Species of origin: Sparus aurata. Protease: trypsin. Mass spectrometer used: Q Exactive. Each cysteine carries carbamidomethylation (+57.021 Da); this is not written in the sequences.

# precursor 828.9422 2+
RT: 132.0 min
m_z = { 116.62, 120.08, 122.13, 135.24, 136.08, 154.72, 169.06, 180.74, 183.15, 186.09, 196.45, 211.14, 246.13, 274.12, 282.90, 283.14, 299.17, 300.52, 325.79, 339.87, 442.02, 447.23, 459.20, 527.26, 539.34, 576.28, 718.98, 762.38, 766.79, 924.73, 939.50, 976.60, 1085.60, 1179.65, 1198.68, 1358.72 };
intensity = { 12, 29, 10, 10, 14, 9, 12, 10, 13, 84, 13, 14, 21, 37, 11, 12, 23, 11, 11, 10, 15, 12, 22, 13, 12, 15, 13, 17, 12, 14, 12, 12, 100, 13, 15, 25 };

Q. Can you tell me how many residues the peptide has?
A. Its length is 14 residues.

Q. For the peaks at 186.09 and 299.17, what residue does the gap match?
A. The residue matching the gap of 113.08 is leucine or isoleucine (L/I), residue mass 113.08.

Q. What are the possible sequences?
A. GQICLPIISVENWK
Match confidence: 99%

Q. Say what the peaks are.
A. 169.06: b2-NH3 | 183.15: internal-LP-CO | 186.09: b2 | 211.14: internal-LP | 246.13: internal-IC-CO | 274.12: internal-IC | 299.17: b3 | 447.23: y3 | 459.20: b4 | 576.28: y4 | 762.38: y6 | 1085.60: y9 | 1198.68: y10 | 1358.72: y11

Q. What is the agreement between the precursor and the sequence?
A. The calculated m/z comes out at 828.9425, for an error of -0.4 ppm.